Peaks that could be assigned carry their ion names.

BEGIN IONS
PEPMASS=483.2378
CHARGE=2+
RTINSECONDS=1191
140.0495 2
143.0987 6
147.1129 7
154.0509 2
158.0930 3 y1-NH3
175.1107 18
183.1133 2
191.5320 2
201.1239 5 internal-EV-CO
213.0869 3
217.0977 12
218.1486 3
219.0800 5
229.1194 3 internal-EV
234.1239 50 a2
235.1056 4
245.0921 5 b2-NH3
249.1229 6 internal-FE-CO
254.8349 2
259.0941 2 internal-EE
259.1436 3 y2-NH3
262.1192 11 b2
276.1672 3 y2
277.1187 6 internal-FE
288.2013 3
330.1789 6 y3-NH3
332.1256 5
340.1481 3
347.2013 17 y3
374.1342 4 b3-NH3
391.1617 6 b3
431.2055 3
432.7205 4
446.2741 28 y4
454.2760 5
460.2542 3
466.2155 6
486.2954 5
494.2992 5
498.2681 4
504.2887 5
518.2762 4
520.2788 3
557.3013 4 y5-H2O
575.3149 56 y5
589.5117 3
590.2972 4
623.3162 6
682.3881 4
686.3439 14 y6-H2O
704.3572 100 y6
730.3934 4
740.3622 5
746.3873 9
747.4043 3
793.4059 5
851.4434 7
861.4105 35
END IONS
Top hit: NFEEVATR (0.99)
Elemental formula: C41H64N12O15
Precursor mass error: -0.4 ppm
Explained intensity: 61%
Backbone bonds with an ion: 5 of 7
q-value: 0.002
Source protein: Peptidyl-prolyl cis-trans isomerase Pin1 (PIN1, Q9SL42)
Peptide ends: one end was not made by the enzyme

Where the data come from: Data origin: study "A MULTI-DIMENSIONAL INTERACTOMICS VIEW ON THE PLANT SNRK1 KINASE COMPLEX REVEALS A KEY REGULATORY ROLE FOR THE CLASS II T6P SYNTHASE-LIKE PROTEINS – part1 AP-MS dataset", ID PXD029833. Derived from Arabidopsis thaliana. The protease used was trypsin.